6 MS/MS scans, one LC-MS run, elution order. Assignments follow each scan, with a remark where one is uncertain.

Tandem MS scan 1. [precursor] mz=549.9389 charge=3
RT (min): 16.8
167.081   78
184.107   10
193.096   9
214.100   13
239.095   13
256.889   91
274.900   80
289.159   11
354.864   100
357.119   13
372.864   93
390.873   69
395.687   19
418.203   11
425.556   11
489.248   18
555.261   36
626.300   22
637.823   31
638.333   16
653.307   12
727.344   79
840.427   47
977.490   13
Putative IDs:
  QMNPSLHITAHENR - very high, 99%
Annotated peaks: 727.344 y6; 840.427 y7; 555.261 y4; 637.823 y11^2+; 626.300 y5; 395.687 b7-18^2+; 489.248 y8^2+; 977.490 y8; 357.119 b3-17; 653.307 b6-18; 289.159 y2; 425.556 y11^3+; 418.203 y3

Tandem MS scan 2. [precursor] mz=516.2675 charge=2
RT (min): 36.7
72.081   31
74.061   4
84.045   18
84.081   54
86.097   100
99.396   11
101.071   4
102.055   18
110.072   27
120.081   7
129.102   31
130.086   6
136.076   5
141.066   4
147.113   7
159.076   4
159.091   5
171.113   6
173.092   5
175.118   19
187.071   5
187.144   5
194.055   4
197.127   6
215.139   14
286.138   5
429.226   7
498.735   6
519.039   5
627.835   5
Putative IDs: unassigned

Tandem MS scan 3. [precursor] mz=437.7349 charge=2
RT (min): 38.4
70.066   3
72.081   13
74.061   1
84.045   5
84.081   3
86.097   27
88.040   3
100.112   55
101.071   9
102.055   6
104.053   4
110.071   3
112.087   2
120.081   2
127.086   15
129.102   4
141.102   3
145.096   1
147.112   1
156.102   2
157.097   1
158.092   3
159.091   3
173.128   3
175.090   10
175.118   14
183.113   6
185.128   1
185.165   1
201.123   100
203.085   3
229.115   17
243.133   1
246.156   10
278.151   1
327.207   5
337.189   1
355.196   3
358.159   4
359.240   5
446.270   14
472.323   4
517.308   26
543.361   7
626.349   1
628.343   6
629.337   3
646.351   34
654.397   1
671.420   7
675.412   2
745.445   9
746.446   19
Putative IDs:
  DLEASIAR - high, 95%
Annotated peaks: 201.123 a2; 646.351 y6; 86.097 L/I immonium; 517.308 y5; 229.115 b2; 446.270 y4; 175.118 y1; 246.156 y2; 102.055 E immonium; 628.343 y6-18; 359.240 y3; 84.045 E-18 immonium; 358.159 b3; 158.092 y1-17; 88.040 a1; 112.087 R-17 immonium; 243.133 int. LE; 185.128 int. IA

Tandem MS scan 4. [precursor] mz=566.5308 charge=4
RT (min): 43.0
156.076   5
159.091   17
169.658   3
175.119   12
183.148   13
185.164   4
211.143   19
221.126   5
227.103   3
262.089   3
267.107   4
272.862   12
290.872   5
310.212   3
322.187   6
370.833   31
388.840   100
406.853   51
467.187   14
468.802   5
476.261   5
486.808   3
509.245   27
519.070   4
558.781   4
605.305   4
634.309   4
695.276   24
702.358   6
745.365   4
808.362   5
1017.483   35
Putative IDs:
  HEEAPMIEPLVPEETKEER - high, 90%
Annotated peaks: 1017.483 y8; 509.245 y8^2+; 695.276 b6; 467.187 b4; 175.119 y1; 808.362 b7; 267.107 b2; 558.781 y9^2+; 310.212 int. PLV

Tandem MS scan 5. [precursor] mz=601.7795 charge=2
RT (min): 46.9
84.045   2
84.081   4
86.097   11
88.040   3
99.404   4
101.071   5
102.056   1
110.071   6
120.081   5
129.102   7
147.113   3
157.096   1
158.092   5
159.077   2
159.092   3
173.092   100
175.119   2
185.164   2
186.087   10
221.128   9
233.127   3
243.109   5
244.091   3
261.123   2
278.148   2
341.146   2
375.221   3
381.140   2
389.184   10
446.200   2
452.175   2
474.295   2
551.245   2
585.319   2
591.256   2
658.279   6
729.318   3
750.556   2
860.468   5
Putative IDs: no reliable match

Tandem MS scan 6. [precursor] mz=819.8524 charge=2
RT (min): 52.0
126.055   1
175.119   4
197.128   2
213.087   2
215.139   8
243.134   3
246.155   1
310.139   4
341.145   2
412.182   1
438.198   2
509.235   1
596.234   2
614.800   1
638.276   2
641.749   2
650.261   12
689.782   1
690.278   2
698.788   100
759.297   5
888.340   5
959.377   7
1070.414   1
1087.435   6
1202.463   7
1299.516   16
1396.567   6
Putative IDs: none found

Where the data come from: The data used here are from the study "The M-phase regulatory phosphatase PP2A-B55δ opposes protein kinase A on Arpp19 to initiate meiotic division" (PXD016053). The sample was obtained from Xenopus laevis. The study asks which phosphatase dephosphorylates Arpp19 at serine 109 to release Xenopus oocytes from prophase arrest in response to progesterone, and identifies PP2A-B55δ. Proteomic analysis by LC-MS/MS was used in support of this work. Proteins trypsin-digested overnight, desalted on ZipTip C18; nanoLC (50 cm PepMap C18, 98 min gradient) on Q Exactive Plus, full scan 70,000 resolution, HCD Top20 data-dependent MS/MS. Digest: trypsin. Instrument used: Q Exactive Plus.